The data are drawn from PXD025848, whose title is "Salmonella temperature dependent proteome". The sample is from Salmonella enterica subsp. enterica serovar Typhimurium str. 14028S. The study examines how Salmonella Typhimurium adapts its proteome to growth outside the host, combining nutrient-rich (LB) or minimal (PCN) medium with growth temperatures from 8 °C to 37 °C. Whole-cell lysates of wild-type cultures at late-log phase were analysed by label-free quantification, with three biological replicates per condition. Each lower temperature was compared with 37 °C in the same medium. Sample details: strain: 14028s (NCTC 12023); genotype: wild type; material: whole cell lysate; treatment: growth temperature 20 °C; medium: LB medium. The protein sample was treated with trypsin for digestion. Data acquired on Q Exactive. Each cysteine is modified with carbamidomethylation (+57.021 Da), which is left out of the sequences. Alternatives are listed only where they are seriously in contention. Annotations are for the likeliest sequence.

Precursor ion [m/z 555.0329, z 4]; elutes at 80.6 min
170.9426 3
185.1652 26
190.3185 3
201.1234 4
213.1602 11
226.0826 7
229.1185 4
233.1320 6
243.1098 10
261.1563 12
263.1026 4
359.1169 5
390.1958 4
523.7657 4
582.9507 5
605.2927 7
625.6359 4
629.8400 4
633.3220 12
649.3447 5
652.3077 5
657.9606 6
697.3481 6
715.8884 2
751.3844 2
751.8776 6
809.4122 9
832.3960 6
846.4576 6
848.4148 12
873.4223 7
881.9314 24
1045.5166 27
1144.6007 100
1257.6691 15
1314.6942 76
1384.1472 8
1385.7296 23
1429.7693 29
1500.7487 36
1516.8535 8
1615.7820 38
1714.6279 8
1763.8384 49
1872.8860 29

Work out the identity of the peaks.
mz,ion
185.17,a2+
201.12,int. VT
213.16,b2+
243.11,int. NQ
261.16,y3+
263.10,int. FD
390.20,y4+
649.34,y12-NH3++
832.40,b7+
873.42,y16-NH3++
881.93,y16++
1045.52,y9+
1144.60,y10+
1257.67,y11+
1314.69,y12+
1385.73,y13+
1429.77,b13+
1500.75,y14+
1615.78,y15+
1872.89,y17-H2O+

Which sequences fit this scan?
VLNQFDDAGIVTRHNFEGGK (99%)

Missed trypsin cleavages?
1 left uncut: after R13.